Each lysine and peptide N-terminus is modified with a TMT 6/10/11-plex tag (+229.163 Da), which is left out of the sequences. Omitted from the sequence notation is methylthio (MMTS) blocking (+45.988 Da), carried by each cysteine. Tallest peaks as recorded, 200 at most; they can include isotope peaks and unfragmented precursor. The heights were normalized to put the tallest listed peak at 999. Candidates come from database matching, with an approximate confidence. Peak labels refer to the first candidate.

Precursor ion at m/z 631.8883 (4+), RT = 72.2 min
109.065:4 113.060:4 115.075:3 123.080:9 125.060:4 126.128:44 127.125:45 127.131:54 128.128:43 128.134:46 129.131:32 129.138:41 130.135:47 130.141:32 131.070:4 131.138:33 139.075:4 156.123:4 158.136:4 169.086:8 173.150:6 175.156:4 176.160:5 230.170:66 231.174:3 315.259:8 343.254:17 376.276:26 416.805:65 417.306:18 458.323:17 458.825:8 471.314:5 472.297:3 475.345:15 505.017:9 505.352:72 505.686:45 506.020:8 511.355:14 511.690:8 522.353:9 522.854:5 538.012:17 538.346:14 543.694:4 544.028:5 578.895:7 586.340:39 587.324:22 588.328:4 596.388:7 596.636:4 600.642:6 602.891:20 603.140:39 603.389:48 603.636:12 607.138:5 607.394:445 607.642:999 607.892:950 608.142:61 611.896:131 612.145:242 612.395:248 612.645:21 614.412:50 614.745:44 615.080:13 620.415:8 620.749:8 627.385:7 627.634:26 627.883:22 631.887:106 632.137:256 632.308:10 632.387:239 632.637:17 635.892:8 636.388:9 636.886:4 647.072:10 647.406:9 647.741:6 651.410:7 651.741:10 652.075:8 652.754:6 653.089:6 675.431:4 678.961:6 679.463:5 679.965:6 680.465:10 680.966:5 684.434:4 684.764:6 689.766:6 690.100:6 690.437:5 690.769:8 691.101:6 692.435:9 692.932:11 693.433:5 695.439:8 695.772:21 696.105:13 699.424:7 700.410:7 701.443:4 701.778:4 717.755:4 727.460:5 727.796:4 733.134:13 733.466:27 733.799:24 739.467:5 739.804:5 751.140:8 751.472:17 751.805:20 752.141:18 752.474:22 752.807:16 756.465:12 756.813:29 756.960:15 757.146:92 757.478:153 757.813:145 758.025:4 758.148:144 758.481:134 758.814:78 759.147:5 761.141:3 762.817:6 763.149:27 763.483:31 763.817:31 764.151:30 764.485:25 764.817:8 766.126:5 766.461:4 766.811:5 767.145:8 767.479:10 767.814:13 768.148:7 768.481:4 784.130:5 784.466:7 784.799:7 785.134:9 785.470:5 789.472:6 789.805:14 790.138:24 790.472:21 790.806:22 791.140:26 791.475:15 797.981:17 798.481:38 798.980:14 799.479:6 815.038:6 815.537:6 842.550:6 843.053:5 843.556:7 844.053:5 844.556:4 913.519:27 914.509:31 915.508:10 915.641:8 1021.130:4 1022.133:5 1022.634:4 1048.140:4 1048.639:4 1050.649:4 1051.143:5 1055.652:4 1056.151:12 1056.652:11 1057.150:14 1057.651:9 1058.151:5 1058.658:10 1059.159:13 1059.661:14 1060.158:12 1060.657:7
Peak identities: 376.276 y1, 475.345 y2, 416.805 y3 2+, 627.883 y6 2+, 538.012 y7 3+, 647.072 y10 3+, 343.254 b1, 471.314 b2, 586.340 b3, 699.424 b4, 913.519 b6, 635.892 b7 2+, 692.435 b8 2+, 756.465 b9 2+, 915.641 y4-H3PO4, 522.353 y5-H3PO4 2+, 578.895 y6-H3PO4 2+, 815.038 y8-H3PO4 2+, 797.981 b10-H3PO4 2+, 315.259 a1, 607.394 parent-H3PO4 4+, 627.385 parent-H2O 4+, 627.634 parent-NH3 4+, 631.887 parent 4+, 230.170 cleaved tag, 126.128 reporter ion, 127.125 reporter ion, 127.131 reporter ion, 128.128 reporter ion, 128.134 reporter ion, 129.131 reporter ion, 129.138 reporter ion, 130.135 reporter ion, 130.141 reporter ion, 131.138 reporter ion, 231.174 cleaved tag M+1, 417.306 y3 2+ M+1, 522.854 y5-H3PO4 2+ M+1, 538.346 y7 3+ M+1, 607.642 parent-H3PO4 4+ M+1, 607.892 parent-H3PO4 4+ M+2, 608.142 parent-H3PO4 4+ M+3, 632.137 parent 4+ M+1, 632.387 parent 4+ M+2, 632.637 parent 4+ M+3, 636.388 b7 2+ M+1, 636.886 b7 2+ M+2, 647.406 y10 3+ M+1, 647.741 y10 3+ M+2, 692.932 b8 2+ M+1, 693.433 b8 2+ M+2, 756.960 b9 2+ M+1, 815.537 y8-H3PO4 2+ M+1
Rank 1: LQDLVDKLQT(+79.97)KVK - 99%
PTMs: phosphorylation on T10 | Formula: C100[13C]16H203N22[15N]4O32P | Calculated monoisotopic mass: 2523.5213 Da | Error: +1.1 ppm | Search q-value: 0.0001 | Source protein: Myosin-4 (Myh4, Q5SX39) | Measured neutral mass: 2523.524 Da

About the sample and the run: Sample origin: Mus musculus. The study asks how the natural compound Corylin delays aging in mice, using proteome, phosphoproteome and lysine acetylome profiling of quadriceps, kidney and liver from male and female mice. Young, aged, and aged Corylin-treated mice are compared, with samples multiplexed by TMT 10-plex labeling alongside a pooled reference channel. These runs are the phosphoproteome part. Recorded for this sample: strain: C57BL/6J; material: quadriceps muscle; extract: TiO2 phosphopeptide enrichment (acetyl-lysine flow-through); sex: male; mixed groups: young, aged, aged + Corylin, pooled reference. Enzyme: trypsin. Measured on Orbitrap Fusion Lumos.